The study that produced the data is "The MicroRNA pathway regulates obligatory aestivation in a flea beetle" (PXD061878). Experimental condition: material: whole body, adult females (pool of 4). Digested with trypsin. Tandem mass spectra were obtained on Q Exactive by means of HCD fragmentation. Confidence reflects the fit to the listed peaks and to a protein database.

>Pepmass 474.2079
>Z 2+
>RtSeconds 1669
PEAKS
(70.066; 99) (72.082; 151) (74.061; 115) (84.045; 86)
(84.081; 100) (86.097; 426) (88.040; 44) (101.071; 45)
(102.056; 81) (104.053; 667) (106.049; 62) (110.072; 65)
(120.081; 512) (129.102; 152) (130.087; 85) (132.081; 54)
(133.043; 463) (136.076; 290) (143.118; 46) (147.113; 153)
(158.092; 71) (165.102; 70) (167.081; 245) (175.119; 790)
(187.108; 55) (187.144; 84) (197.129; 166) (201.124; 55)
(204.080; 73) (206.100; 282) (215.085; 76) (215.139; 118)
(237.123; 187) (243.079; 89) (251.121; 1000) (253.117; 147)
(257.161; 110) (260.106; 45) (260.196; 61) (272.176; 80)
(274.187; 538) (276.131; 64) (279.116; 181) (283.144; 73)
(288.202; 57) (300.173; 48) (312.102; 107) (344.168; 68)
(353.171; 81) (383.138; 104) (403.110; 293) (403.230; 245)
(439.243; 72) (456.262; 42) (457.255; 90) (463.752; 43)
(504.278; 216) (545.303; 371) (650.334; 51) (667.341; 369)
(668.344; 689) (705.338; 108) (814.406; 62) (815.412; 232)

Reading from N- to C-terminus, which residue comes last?
Residue: arginine (R).

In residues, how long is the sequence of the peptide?
Peptide length = 8 residues.

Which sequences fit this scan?
1. [Gln->pyro-Glu]-QMC[Carbamidomethyl]AAEVR - 0.99

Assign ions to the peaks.
72.082: imm(V); 84.045: a1; 101.071: imm(Q); 102.056: imm(E); 104.053: imm(M); 133.043: imm(C(cam)); 158.092: y1-NH3; 175.119: y1; 215.085: a2; 243.079: b2; 257.161: y2-NH3; 274.187: y2; 344.168: y6-H2O++; 353.171: y6++; 403.110: b3; 403.230: y3; 545.303: y5; 705.338: y6

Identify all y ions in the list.
y1, y2, y3, y5 and y6.

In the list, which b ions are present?
b2 and b3.

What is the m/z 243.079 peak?
m/z 243.079 is due to b2, that is, the first 2 residues (QM), charge 1+.